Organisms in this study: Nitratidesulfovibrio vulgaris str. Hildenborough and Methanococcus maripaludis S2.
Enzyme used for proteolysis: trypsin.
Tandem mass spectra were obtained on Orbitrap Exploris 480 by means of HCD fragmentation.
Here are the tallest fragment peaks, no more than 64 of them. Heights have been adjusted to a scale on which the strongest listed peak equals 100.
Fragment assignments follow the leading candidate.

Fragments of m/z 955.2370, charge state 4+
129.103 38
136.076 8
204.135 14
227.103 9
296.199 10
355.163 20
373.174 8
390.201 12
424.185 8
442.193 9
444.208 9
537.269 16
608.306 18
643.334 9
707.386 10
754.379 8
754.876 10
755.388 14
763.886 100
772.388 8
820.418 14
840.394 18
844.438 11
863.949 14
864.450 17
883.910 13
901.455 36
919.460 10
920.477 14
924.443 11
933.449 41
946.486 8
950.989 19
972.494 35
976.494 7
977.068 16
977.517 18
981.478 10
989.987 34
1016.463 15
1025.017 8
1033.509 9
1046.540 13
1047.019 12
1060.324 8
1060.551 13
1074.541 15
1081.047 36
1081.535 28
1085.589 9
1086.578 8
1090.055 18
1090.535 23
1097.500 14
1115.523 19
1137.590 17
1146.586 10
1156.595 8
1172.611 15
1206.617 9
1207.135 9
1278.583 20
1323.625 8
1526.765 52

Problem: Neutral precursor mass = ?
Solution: Using (m/z − 1.00728) × 4, the mass is 3816.919 Da.

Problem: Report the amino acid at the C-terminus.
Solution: Lysine, i.e. K.

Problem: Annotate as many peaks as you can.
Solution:
mz,ion
204.14,y2 +GK
390.20,y4 +GE
537.27,y5 +F
608.31,y6 +A
707.39,y7 +V
844.44,y8 +H
901.46,y9 +G
972.49,y10 +A
1085.59,y11 +I
1172.61,y12 +S
1526.77,y15 +PEQ
763.89,y15^2+
820.42,y16^2+ +I
863.95,y17^2+ +S
920.48,y18^2+ +I
1206.62,y24^2+
373.17,b4
444.21,b5 +A
643.33,b7 +KA
772.39,b8 +E
1016.46,b10 +ED
1115.52,b11 +V
1278.58,b12 +Y
754.38,b14^2+ +KT
840.39,b16^2+ +GD
883.91,b17^2+ +S
933.45,b18^2+ +V
989.99,b19^2+ +L
1046.54,b20^2+ +I
1090.06,b21^2+ +S
1146.59,b22^2+ +I
129.10,y1-H2O
754.88,y15-H2O^2+
355.16,b4-H2O
1097.50,b11-H2O
924.44,b18-H2O^2+
981.48,b19-NH3^2+
1081.05,b21-H2O^2+
1081.54,b21-NH3^2+
1137.59,b22-H2O^2+
950.99,precursor-NH3^4+
227.10,int(PE)
442.19,int(PEQS)
136.08,imm. Y
864.45,y17^2+ isotope

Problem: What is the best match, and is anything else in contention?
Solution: VSDAAKAEEDVYKTGDSVLISIPEQSIAGHVAFGEGK (near certain)

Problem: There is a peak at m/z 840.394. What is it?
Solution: Ion b16^2+ is the peak at m/z 840.394: the first 16 residues (VSDAAKAEEDVYKTGD), charge 2+.

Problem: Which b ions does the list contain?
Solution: b4, b5, b7, b8, b10, b11, b12, b14, b16, b17, b18, b19, b20, b21 and b22.